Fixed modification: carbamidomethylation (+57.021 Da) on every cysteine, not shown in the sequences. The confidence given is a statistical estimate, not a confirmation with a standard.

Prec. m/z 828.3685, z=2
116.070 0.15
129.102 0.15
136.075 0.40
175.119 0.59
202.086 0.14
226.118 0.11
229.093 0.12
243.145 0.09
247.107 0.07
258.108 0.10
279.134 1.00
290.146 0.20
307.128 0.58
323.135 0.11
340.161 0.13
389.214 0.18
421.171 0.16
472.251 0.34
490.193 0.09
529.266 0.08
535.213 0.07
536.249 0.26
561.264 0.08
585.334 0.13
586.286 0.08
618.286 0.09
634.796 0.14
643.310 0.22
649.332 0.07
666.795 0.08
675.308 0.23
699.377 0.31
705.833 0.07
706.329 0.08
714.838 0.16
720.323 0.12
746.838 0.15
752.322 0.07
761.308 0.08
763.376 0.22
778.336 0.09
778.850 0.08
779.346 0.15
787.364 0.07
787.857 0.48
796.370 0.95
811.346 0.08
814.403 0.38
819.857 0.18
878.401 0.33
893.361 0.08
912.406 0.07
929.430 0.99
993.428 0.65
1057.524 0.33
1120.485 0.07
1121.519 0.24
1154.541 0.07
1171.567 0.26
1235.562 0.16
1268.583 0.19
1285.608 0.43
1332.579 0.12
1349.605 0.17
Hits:
1. YE[Methyl]NNKDDNIM[Oxidation]VDR: 0.90
Elemental formula: C67H106N20O27S
Calculated monoisotopic mass: 1654.7257 Da
Precursor error: -2.0 ppm
Matched intensity: 82%
Backbone bonds with an ion: 12 of 12
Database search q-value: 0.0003
Observed mass: 1654.722 Da
Peak assignments:
116.070 0.15 = unknown
129.102 0.15 = unknown
136.075 0.40 = imm Y
175.119 0.59 = y1
202.086 0.14 = unknown
226.118 0.11 = unknown
229.093 0.12 = int NN
243.145 0.09 = int NK
247.107 0.07 = unknown
258.108 0.10 = int E[Methyl]N
279.134 1.00 = a2
290.146 0.20 = y2
307.128 0.58 = b2
323.135 0.11 = unknown
340.161 0.13 = unknown
389.214 0.18 = y3
421.171 0.16 = b3
472.251 0.34 = y4-CH4SO
490.193 0.09 = int DNIM[Oxidation]
529.266 0.08 = y9-CH4SO++
535.213 0.07 = b4
536.249 0.26 = y4
561.264 0.08 = y9++
585.334 0.13 = y5-CH4SO
586.286 0.08 = y10-CH4SO++
618.286 0.09 = y10++
634.796 0.14 = unknown
643.310 0.22 = y11-CH4SO++
649.332 0.07 = y5
666.795 0.08 = y11-NH3++
675.308 0.23 = y11++
699.377 0.31 = y6-CH4SO
705.833 0.07 = unknown
706.329 0.08 = unknown
714.838 0.16 = y12-CH4SO++
720.323 0.12 = unknown
746.838 0.15 = y12++
752.322 0.07 = unknown
761.308 0.08 = b6-NH3
763.376 0.22 = y6
778.336 0.09 = b6
778.850 0.08 = unknown
779.346 0.15 = unknown
787.364 0.07 = unknown
787.857 0.48 = unknown
796.370 0.95 = precursor-CH4SO++
811.346 0.08 = unknown
814.403 0.38 = y7-CH4SO
819.857 0.18 = precursor-NH3++
878.401 0.33 = y7
893.361 0.08 = b7
912.406 0.07 = unknown
929.430 0.99 = y8-CH4SO
993.428 0.65 = y8
1057.524 0.33 = y9-CH4SO
1120.485 0.07 = b9
1121.519 0.24 = y9
1154.541 0.07 = unknown
1171.567 0.26 = y10-CH4SO
1235.562 0.16 = y10
1268.583 0.19 = unknown
1285.608 0.43 = y11-CH4SO
1332.579 0.12 = y11-NH3
1349.605 0.17 = y11

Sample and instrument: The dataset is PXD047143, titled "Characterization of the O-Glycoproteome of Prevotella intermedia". The sample derives from Prevotella intermedia ATCC 25611 = DSM 20706. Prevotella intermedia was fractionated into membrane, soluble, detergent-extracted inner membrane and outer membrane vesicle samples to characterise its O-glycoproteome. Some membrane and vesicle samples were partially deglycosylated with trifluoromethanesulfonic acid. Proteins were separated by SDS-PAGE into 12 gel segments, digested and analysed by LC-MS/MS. Sample conditions: strain: ATCC 25611. Peptides were generated by digestion with trypsin. MS/MS acquired on Orbitrap Fusion Lumos.